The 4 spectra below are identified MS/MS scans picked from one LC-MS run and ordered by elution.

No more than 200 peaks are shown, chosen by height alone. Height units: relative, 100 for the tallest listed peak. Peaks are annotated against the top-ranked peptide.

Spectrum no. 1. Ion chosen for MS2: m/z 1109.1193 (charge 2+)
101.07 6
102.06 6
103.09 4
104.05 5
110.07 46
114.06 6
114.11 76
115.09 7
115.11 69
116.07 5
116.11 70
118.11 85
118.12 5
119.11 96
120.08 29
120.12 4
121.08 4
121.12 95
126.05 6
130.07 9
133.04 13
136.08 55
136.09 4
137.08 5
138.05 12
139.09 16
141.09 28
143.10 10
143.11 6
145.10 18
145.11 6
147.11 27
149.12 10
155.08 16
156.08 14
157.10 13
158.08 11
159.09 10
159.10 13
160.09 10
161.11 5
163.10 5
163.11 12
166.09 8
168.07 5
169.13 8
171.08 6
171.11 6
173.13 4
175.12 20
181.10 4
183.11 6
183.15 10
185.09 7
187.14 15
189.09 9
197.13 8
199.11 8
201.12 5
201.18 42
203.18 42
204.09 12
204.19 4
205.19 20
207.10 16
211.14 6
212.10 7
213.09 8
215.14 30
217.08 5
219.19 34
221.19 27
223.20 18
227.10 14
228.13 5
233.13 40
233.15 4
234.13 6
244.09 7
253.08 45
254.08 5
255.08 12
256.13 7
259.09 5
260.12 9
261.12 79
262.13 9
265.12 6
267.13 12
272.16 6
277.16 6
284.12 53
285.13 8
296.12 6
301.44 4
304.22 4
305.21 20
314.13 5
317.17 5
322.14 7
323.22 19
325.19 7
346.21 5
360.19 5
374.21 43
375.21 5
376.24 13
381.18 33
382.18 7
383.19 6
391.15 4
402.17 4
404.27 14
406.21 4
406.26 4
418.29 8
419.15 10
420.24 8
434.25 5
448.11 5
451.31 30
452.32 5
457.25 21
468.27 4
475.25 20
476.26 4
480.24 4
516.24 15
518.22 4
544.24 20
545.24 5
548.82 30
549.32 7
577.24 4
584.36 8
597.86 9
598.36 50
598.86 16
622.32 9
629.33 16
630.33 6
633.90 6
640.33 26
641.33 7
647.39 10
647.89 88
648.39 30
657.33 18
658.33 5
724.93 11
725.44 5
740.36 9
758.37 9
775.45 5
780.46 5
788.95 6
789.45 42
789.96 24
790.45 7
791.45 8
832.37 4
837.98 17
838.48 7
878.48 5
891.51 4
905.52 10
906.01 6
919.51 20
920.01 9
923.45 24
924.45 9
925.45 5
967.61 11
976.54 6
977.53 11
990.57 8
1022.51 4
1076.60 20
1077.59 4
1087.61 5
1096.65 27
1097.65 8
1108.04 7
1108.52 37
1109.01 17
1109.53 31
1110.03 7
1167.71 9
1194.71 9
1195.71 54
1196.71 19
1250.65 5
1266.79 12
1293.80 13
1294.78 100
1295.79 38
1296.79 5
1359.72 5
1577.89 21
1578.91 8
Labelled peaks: 166.09 = y1 +F, 267.13 = y2 +T, 640.33 = y5 +PYL, 923.45 = y8 +PGE, 1022.51 = y9 +V, 406.26 = b1 +[+304.2054]-T, 967.61 = b3 +K[+304.2054]E, 1096.65 = b4 +E, 1195.71 = b5 +V, 1294.78 = b6 +V, 724.93 = b8 2+ +PG, 1577.89 = b9 +E, 789.45 = b9 2+, 837.98 = b10 2+ +P, 919.51 = b11 2+ +Y, 622.32 = y5-H2O, 1167.71 = a5, 1266.79 = a6, 284.12 = int. PGE, 374.21 = int. PYL, 381.18 = int. PGEP, 383.19 = int. VPGE, 475.25 = int. PYLT, 544.24 = int. PGEPY, 657.33 = int. PGEPYL, 102.06 = Imm-E, 136.08 = Imm-Y, 114.11 = reporter, 115.11 = reporter, 116.11 = reporter, 118.11 = reporter, 118.12 = reporter, 119.11 = reporter, 120.12 = reporter, 121.12 = reporter, 137.08 = Imm-Y M+1, 285.13 = int. PGE M+1, 375.21 = int. PYL M+1, 382.18 = int. PGEP M+1, 476.26 = int. PYLT M+1, 545.24 = int. PGEPY M+1, 658.33 = int. PGEPYL M+1, 725.44 = b8 2+ M+1, 789.96 = b9 2+ M+1, 838.48 = b10 2+ M+1, 920.01 = b11 2+ M+1, 924.45 = y8 M+1, 925.45 = y8 M+2, 1097.65 = b4 M+1, 1196.71 = b5 M+1, 1295.79 = b6 M+1, 1296.79 = b6 M+2, 1578.91 = b9 M+1
Candidates, best first:
1) [+304.2054]-TK[+304.2054]EEVVPGEPYLTF (99%)
Formula: C89[13C]14H161N21[15N]2O30
Bonds covered: 11 of 13

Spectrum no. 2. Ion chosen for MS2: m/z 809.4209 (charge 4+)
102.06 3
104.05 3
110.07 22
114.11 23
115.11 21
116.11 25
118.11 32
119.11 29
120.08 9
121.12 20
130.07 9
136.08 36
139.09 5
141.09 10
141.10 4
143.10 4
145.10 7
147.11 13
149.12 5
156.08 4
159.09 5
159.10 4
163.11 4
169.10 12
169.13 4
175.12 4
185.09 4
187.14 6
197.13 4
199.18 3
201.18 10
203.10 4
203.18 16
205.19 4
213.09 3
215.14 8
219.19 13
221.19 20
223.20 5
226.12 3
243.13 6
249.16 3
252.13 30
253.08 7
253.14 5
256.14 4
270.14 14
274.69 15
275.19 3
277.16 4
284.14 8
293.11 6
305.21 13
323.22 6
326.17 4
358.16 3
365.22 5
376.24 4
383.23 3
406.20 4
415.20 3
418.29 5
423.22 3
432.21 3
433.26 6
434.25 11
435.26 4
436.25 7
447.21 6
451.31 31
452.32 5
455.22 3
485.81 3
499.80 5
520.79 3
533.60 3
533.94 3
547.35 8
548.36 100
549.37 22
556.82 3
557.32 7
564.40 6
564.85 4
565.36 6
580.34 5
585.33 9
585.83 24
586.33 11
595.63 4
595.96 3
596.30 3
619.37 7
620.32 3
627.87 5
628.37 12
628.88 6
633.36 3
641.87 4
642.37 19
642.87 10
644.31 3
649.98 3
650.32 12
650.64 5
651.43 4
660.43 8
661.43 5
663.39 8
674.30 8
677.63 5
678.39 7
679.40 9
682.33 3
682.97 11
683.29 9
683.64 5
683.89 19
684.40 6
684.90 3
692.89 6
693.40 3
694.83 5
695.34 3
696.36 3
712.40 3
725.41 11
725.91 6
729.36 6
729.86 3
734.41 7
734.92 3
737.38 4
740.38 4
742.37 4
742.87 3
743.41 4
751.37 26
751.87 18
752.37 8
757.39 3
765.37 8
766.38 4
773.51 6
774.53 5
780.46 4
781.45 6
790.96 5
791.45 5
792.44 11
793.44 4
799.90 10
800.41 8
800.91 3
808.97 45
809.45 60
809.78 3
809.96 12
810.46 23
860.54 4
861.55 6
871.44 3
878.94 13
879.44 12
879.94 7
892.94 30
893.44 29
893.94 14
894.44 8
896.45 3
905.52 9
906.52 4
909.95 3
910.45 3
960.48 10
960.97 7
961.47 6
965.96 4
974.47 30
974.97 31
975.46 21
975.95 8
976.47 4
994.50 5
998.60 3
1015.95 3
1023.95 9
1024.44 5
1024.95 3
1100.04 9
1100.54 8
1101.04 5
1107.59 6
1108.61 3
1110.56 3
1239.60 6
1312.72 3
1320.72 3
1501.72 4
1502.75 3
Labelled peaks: 451.31 = y1 +K[+304.2054], 548.36 = y2 +P, 274.69 = y2 2+, 663.39 = y3 +D, 792.44 = y4 +E, 905.52 = y5 +L, 436.25 = b1 +[+304.2054]-M, 765.37 = b4 +VDD, 644.31 = b8 2+, 694.83 = b9 2+ +T, 1501.72 = b10 +L, 751.37 = b10 2+, 799.90 = b11 2+ +P, 533.60 = b11 3+, 892.94 = b12 2+ +W, 595.63 = b12 3+, 974.47 = b13 2+ +Y, 649.98 = b13 3+, 682.33 = b14 3+ +P, 896.45 = b20 3+, 742.37 = b10-H2O 2+, 965.96 = b13-NH3 2+, 1100.04 = b16-H2O 2+, 737.38 = a4, 252.13 = int. PAT-H2O, 270.14 = int. PAT, 358.16 = int. LED, 383.23 = int. PATI, 102.06 = Imm-E, 104.05 = Imm-M, 110.07 = Imm-H, 136.08 = Imm-Y, 159.09 = Imm-W, 114.11 = reporter, 115.11 = reporter, 116.11 = reporter, 118.11 = reporter, 119.11 = reporter, 121.12 = reporter, 253.14 = int. PAT-H2O M+1, 275.19 = y2 2+ M+1, 533.94 = b11 3+ M+1, 549.37 = y2 M+1, 595.96 = b12 3+ M+1, 596.30 = b12 3+ M+2, 742.87 = b10-H2O 2+ M+1, 751.87 = b10 2+ M+1, 752.37 = b10 2+ M+2, 766.38 = b4 M+1, 793.44 = y4 M+1, 893.44 = b12 2+ M+1, 893.94 = b12 2+ M+2, 894.44 = b12 2+ M+3, 974.97 = b13 2+ M+1, 975.46 = b13 2+ M+2, 1100.54 = b16-H2O 2+ M+1, 1101.04 = b16-H2O 2+ M+2
Candidates, best first:
1) [+304.2054]-MVDDHNRDTLPWYPATILEDPK[+304.2054] (99%)
Formula: C131[13C]14H224N36[15N]2O43S
Bonds covered: 14 of 21

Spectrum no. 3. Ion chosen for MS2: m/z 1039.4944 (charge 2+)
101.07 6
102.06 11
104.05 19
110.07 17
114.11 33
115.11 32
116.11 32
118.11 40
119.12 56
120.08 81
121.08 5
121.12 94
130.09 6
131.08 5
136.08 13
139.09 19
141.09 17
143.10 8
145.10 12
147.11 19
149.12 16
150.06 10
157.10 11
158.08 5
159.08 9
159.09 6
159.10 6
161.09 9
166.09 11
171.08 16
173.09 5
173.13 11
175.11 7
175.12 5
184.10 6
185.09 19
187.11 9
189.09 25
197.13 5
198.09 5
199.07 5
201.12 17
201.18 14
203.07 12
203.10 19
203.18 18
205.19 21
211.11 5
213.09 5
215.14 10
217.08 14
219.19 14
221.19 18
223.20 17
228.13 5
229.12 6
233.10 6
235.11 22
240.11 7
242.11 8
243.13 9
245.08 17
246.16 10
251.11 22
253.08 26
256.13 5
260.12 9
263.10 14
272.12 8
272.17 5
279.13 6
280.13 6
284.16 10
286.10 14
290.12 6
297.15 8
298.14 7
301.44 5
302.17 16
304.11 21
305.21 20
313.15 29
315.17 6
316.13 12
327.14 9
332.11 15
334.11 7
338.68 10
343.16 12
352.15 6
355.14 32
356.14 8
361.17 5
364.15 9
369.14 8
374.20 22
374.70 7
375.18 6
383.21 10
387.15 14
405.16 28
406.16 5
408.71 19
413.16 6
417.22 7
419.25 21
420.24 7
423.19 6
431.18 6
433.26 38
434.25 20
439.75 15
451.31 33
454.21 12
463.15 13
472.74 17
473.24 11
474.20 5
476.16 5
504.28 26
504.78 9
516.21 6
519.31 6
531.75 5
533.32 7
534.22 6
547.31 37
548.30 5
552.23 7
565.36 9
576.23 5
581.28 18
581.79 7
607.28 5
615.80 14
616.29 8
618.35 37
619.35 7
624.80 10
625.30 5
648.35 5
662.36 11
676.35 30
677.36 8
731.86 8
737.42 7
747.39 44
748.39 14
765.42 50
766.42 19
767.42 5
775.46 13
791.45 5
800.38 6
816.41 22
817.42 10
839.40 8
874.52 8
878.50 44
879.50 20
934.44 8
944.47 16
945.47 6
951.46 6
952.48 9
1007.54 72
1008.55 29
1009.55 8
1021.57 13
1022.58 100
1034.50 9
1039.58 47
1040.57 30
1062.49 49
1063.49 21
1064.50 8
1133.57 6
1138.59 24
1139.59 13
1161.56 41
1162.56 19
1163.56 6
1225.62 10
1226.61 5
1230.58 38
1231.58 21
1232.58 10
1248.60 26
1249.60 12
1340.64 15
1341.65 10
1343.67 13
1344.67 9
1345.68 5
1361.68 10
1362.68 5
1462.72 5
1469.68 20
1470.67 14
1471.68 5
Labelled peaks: 150.06 = y1 +M, 251.11 = y2 +T, 352.15 = y3 +T, 423.19 = y4 +A, 419.25 = b1 +[+304.2054]-N, 547.31 = b2 +Q, 618.35 = b3 +A, 765.42 = b4 +F, 878.50 = b5 +L, 1007.54 = b6 +E, 1138.59 = b7 +M, 1225.62 = b8 +S, 1340.64 = b9 +D, 1469.68 = b10 +E, 233.10 = y2-H2O, 519.31 = a2, 737.42 = a4, 101.07 = Imm-Q, 102.06 = Imm-E, 104.05 = Imm-M, 114.11 = reporter, 115.11 = reporter, 116.11 = reporter, 118.11 = reporter, 119.12 = reporter, 121.12 = reporter, 619.35 = b3 M+1, 766.42 = b4 M+1, 879.50 = b5 M+1, 1008.55 = b6 M+1, 1009.55 = b6 M+2, 1139.59 = b7 M+1, 1226.61 = b8 M+1, 1341.65 = b9 M+1, 1470.67 = b10 M+1, 1471.68 = b10 M+2
Candidates, best first:
1) [+304.2054]-NQAFLEMSDEVSATTM (99%)
Formula: C80[13C]7H140N21[15N]O32S2
Bonds covered: 14 of 15

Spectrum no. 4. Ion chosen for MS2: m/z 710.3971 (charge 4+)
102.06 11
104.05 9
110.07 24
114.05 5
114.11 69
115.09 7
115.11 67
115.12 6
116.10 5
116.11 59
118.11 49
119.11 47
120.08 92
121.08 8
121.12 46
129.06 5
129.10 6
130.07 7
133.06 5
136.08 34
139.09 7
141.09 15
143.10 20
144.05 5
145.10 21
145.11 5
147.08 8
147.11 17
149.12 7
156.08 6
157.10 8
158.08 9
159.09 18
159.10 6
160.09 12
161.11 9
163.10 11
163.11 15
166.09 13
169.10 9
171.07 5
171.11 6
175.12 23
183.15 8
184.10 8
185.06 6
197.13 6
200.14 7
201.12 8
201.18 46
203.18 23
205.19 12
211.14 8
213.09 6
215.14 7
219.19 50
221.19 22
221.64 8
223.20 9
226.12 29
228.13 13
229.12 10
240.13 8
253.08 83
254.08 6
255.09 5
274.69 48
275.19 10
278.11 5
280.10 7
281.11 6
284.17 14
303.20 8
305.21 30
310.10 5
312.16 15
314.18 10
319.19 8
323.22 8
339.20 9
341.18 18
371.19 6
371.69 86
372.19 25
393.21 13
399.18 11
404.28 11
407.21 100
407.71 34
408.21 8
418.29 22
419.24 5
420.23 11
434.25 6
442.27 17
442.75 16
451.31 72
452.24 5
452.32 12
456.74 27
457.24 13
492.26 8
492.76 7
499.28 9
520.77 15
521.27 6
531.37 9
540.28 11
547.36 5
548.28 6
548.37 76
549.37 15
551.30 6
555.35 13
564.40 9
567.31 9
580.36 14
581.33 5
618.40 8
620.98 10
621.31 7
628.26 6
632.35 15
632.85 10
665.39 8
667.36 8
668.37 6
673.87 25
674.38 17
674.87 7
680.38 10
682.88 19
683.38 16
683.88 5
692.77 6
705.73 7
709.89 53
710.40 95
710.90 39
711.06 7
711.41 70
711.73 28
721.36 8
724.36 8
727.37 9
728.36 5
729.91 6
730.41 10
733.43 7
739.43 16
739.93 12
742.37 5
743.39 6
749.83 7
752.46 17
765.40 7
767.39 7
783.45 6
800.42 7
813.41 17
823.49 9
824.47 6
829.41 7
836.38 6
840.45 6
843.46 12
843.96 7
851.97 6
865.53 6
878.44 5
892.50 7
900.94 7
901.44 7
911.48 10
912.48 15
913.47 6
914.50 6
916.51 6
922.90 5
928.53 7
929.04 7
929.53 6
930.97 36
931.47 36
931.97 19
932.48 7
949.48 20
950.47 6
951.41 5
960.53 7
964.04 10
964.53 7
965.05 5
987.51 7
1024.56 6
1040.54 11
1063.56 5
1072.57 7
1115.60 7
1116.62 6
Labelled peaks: 451.31 = y1 +K[+304.2054], 548.37 = y2 +P, 274.69 = y2 2+, 752.46 = y4 +GF, 865.53 = y5 +L, 665.39 = y9 2+, 729.91 = y10 2+ +E, 843.46 = y12 2+ +NL, 928.53 = y14 2+ +GI, 964.04 = y15 2+ +A, 442.27 = b1 +[+304.2054]-H, 221.64 = b1 2+, 499.28 = b2 +G, 314.18 = b3 2+ +Q, 742.37 = b4 +D, 371.69 = b4 2+, 813.41 = b5 +A, 407.21 = b5 2+, 912.48 = b6 +V, 456.74 = b6 2+, 492.26 = b7 2+ +A, 1040.54 = b8 +G, 520.77 = b8 2+, 930.97 = b15 2+, 987.51 = b16 2+ +I, 1072.57 = b18 2+ +LG, 724.36 = b4-H2O, 1063.56 = b18-H2O 2+, 228.13 = int. VAG, 102.06 = Imm-E, 110.07 = Imm-H, 114.11 = reporter, 115.11 = reporter, 115.12 = reporter, 116.10 = reporter, 116.11 = reporter, 118.11 = reporter, 119.11 = reporter, 121.12 = reporter, 275.19 = y2 2+ M+1, 372.19 = b4 2+ M+1, 407.71 = b5 2+ M+1, 408.21 = b5 2+ M+2, 452.32 = y1 M+1, 457.24 = b6 2+ M+1, 492.76 = b7 2+ M+1, 521.27 = b8 2+ M+1, 549.37 = y2 M+1, 730.41 = y10 2+ M+1, 843.96 = y12 2+ M+1, 929.04 = y14 2+ M+1
Candidates, best first:
1) [+304.2054]-HGQDAVAGINLETIDILGFPK[+304.2054] + a sodium ion in place of a proton (+21.982 Da) (site open) (90%)

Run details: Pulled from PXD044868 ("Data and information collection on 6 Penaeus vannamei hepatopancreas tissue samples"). Species sampled: Penaeus vannamei. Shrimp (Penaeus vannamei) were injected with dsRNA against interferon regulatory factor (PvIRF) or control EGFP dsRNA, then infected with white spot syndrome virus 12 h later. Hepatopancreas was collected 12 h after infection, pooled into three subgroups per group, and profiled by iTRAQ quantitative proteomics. The proteins had been digested by trypsin. The mass spectrometer used for acquisition was Q Exactive HF.